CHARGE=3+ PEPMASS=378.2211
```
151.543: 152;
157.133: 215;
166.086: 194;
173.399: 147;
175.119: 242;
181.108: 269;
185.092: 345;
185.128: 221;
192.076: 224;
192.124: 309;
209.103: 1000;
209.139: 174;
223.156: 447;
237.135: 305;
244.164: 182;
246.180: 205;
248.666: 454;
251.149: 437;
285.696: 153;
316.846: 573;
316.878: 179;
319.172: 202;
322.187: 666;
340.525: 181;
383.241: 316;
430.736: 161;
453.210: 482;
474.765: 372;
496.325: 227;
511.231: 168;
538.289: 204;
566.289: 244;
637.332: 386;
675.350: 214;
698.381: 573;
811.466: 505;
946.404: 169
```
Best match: IAHISDLHVK
Certainty: 99%
Runners-up: -
Calculated mass: 1131.6400 Da
Error: +1.3 ppm
Bonds covered: 7 of 9
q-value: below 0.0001
Protein match: Calcineurin-like phosphoesterase domain-containing protein (aq_684, O66909)
Protein positions: 3-12
Taxon: Aquifex aeolicus
Order not shown by the fragments: S5-D6, V9-K10
What each peak is:
```
151.543: 152 [?];
157.133: 215 [a2];
166.086: 194 [?];
173.399: 147 [?];
175.119: 242 [?];
181.108: 269 [int. AH-28];
185.092: 345 [?];
185.128: 221 [b2];
192.076: 224 [?];
192.124: 309 [y3^2+];
209.103: 1000 [int. AH];
209.139: 174 [int. HV-28];
223.156: 447 [int. HI-28];
237.135: 305 [int. HV];
244.164: 182 [?];
246.180: 205 [y2];
248.666: 454 [y4^2+];
251.149: 437 [int. HI];
285.696: 153 [?];
316.846: 573 [y8^3+];
316.878: 179 [?];
319.172: 202 [b6^2+];
322.187: 666 [b3];
340.525: 181 [y9^3+];
383.241: 316 [y3];
430.736: 161 [?];
453.210: 482 [int. HISD];
474.765: 372 [y8^2+];
496.325: 227 [y4];
511.231: 168 [?];
538.289: 204 [?];
566.289: 244 [?];
637.332: 386 [b6];
675.350: 214 [?];
698.381: 573 [y6];
811.466: 505 [y7];
946.404: 169 [?]
```

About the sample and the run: Taxonomy: Aquifex aeolicus. Experimental condition: strain: VF5; material: cells; medium: SME mineral medium with H2/CO2 and thiosulfate; time: late exponential phase; extract: soluble fraction. The enzyme used for digestion was trypsin. Spectra were acquired by HCD fragmentation; the instrument was Q Exactive.